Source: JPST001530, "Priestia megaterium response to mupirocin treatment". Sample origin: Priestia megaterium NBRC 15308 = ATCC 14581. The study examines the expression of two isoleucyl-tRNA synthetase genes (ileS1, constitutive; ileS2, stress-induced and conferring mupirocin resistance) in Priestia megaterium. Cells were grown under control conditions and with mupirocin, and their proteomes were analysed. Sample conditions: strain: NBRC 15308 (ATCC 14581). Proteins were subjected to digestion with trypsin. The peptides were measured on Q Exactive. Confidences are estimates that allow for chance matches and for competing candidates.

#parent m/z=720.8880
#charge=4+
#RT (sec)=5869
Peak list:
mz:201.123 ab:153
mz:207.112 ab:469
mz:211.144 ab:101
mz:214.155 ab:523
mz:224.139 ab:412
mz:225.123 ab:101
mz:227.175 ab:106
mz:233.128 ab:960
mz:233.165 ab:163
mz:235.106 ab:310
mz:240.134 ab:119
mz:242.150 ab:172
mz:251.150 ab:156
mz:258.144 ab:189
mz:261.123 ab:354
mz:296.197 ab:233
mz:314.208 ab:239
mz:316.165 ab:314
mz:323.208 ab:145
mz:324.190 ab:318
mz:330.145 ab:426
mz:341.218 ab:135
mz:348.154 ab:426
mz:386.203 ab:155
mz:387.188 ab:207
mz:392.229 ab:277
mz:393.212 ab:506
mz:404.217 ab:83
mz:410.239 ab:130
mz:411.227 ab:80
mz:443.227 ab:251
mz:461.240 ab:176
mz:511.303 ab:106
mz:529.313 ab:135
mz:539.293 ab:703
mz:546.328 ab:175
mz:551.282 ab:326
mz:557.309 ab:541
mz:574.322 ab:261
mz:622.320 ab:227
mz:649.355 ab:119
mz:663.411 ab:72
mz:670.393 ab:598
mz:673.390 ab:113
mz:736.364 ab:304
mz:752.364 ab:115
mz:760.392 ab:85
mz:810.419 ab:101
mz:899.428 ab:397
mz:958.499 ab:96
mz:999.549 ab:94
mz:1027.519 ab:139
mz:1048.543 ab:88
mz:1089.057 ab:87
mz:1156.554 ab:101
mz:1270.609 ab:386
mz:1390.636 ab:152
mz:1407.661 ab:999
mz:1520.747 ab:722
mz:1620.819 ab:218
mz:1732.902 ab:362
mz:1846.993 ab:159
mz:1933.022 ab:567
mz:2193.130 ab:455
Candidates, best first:
#1 QLVSFIPYSLLVLHNEKYNAFQEK (prob. 99%)
PTMs: none; Molecular formula: C136H206N32O37; Calculated mass: 2879.5222 Da; Intensity explained: 79%; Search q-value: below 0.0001; Protein match: Ribonuclease HIII (rnhC, A0A0B6ASG4); Protein positions: 141-164; Residues whose order the peaks leave open: Q1-L2, S4-I6, S9-L10, Q22-K24
Peak assignments:
* 201.123 = int. SL
* 207.112 = int. SF-CO
* 211.144 = int. IP
* 214.155 = a2
* 224.139 = b2-H2O
* 225.123 = b2-NH3
* 227.175 = int. LL
* 233.128 = int. PY-CO
* 235.106 = int. SF
* 242.150 = b2
* 251.150 = int. LH
* 258.144 = y2-H2O
* 261.123 = int. PY
* 296.197 = int. SLL-H2O
* 314.208 = int. SLL
* 323.208 = b3-H2O
* 324.190 = b3-NH3
* 330.145 = int. PYS-H2O
* 341.218 = b3
* 348.154 = int. PYS
* 386.203 = y3-H2O
* 387.188 = y3-NH3
* 404.217 = y3
* 410.239 = b4-H2O
* 411.227 = b4-NH3
* 461.240 = int. IPYS
* 551.282 = y4
* 557.309 = b5-H2O
* 574.322 = int. PYSLL
* 622.320 = y5
* 670.393 = b6-H2O
* 673.390 = int. PYSLLV
* 736.364 = y6
* 752.364 = y12-NH3++
* 810.419 = y13++
* 899.428 = y7
* 958.499 = y16-NH3++
* 1027.519 = y8
* 1048.543 = y17++
* 1156.554 = y9
* 1270.609 = y10
* 1390.636 = y11-NH3
* 1407.661 = y11
* 1520.747 = y12
* 1732.902 = y14
* 1933.022 = y16
* 2193.130 = y18